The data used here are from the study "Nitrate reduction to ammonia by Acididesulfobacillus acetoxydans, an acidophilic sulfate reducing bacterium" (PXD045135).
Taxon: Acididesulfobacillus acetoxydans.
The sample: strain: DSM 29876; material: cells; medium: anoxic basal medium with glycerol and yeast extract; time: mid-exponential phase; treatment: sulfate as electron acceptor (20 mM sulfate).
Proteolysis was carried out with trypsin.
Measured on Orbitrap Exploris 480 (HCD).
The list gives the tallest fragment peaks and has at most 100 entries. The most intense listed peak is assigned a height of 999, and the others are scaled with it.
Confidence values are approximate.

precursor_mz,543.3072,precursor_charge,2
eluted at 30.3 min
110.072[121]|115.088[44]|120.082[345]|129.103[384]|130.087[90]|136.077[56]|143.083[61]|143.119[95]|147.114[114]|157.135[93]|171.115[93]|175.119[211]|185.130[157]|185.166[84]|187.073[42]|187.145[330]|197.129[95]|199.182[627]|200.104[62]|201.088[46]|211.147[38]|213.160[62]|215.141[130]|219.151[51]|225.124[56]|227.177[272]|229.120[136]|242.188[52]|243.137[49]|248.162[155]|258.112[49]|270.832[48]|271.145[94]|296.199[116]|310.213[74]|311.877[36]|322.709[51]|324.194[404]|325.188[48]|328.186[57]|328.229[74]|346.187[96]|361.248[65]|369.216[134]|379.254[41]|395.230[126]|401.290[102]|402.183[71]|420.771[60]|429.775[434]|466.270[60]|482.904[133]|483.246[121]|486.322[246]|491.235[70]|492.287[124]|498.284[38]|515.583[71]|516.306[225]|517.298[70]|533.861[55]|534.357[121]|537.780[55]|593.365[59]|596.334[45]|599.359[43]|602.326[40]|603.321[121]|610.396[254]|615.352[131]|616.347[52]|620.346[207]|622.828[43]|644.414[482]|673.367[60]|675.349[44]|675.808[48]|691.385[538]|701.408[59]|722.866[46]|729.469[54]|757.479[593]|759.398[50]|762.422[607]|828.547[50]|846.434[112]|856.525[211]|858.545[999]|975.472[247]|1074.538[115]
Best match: (-17.03)-QLVAAQMITK
ID confidence: high
PTMs: cyclisation to pyroglutamate on the N-terminus; Theoretical neutral mass: 1084.5951 Da; Explained intensity: 26%; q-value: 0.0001; Protein: Control of competence regulator ComK, YlbF/YmcA (DEACI_0144, A0A8S0W1L7); Residues: 49-58; Protein's organism: Acididesulfobacillus acetoxydans; Measured neutral mass: 1084.600 Da; Order taken from the database: Q1-L2
What each peak is:
y1	147.11
y2	248.16
y3	361.25
y4	492.29
y5	620.35
y6	691.39
y7	762.42
b2	225.12
b3	324.19
b4	395.23
b5	466.27
y1-H2O	129.10
y1-NH3	130.09
y5-NH3	603.32
y6-H2O	673.37
a2	197.13
a3	296.20
internal-AAQM	402.18
Probably co-isolated: IAAEGLVESYIHGGGR (3+, m/z 543.62): y1 175.12, b2 185.13, y4 346.19, y5 483.25, y6 596.33, y7 759.40, y9 975.47, y10 1074.54